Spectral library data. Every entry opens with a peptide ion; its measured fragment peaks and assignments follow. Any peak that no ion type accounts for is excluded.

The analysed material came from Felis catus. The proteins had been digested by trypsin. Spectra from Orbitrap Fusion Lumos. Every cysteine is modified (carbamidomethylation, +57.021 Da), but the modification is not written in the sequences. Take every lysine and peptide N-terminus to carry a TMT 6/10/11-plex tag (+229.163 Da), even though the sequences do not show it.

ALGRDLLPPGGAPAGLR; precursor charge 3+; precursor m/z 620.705
158.091 11 y1-17
175.118 33 y1
226.117 14 internal GAP
230.169 63 intact tag
283.139 13 internal PGGA
301.205 10 b1
371.723 47 b5^2+
380.190 9 internal PPGGA
398.225 42 y9^2+
428.266 22 b6^2+
446.752 76 y10^2+
484.807 36 b7^2+
513.313 11 y5
533.333 33 b8^2+
614.700 11 prec-18^3+
638.882 15 b11^2+
674.398 59 b12^2+
698.392 23 y8
725.411 38 b5-17
758.443 22 b14^2+
780.457 11 y16^2+
786.955 26 b15^2+
795.444 86 y9
838.495 29 b6-17
843.490 12 b16^2+
892.495 100 y10
940.608 26 a7
951.577 14 b7-17
968.601 28 b7
1118.664 18 y12
1347.784 10 b12
Confidence: very high

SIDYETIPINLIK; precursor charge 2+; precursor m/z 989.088
136.075 8 Y immonium
183.149 11 internal IP-28
211.144 8 internal IP
228.134 5 internal IN
230.170 77 intact tag
289.207 10 a1
317.202 32 b1
325.186 26 internal PIN
376.276 81 y1
402.291 11 a2
430.287 17 b2
438.270 19 internal IPIN
489.360 36 y2
545.313 94 b3
602.443 21 y3
680.381 6 a4
708.377 22 b4
716.486 23 y4
809.423 11 a5
837.419 45 b5
910.472 10 a6
911.473 11 a6 M+1
920.457 33 b6-18
926.624 100 y6
938.467 71 b6
980.581 13 prec-17^2+
1023.557 9 a7
1033.541 31 b7-18
1039.704 9 y7
1051.550 49 b7
1140.749 5 y8
1269.789 4 y9
Confidence: very high

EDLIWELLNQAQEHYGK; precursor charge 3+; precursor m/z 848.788
101.071 5 Q immonium
102.055 4 E immonium
110.071 19 H immonium
159.091 21 W immonium
200.102 3 internal QA
228.134 4 internal LN
230.169 17 intact tag
243.108 9 internal NQ
249.098 3 internal EH-18
267.108 3 internal EH
273.134 5 internal HY-28
301.129 6 internal HY
314.145 5 internal NQA
316.128 14 internal WE
359.212 5 b1
367.213 16 y4^2+
376.275 12 y1
422.729 3 y5-18^2+
429.212 5 internal IWE
433.296 71 y2
474.238 42 b2
486.758 4 y6-18^2+
487.252 6 y6-17^2+
531.281 7 y7^2+
559.326 3 a3
586.798 7 y8-17^2+
587.322 43 b3
596.359 88 y3
643.818 3 y9-17^2+
652.331 7 y9^2+
672.411 9 a4
700.405 100 b4
733.417 52 y4
765.416 3 y11^2+
843.110 12 prec-17^3+
858.486 6 a5
862.458 27 y5
886.480 41 b5
972.504 4 y6-18
973.491 11 y6-17
987.531 6 a6
990.516 20 y6
1015.525 100 b6
1061.553 21 y7
1100.615 4 a7
1128.608 48 b7
1172.587 6 y8-17
1189.610 4 y8
1241.691 17 b8
1303.652 10 y9
1355.734 8 b9
1416.735 4 y10
1483.790 4 b10
Confidence: very high

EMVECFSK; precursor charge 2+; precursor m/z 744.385
230.169 100 intact tag
331.217 30 a1
359.212 71 b1
376.275 32 y1
462.258 17 a2
463.307 34 y2
490.252 70 b2
561.325 19 a3
589.320 38 b3
610.374 25 y3
690.365 10 a4
718.362 47 b4
735.380 19 prec-18^2+
770.405 52 y4
850.397 13 a5
878.393 33 b5
899.445 59 y5
997.469 14 a6
998.513 30 y6
1025.459 22 b6
1094.479 6 b7-18
1112.492 15 b7
1129.553 54 y7
Confidence: very high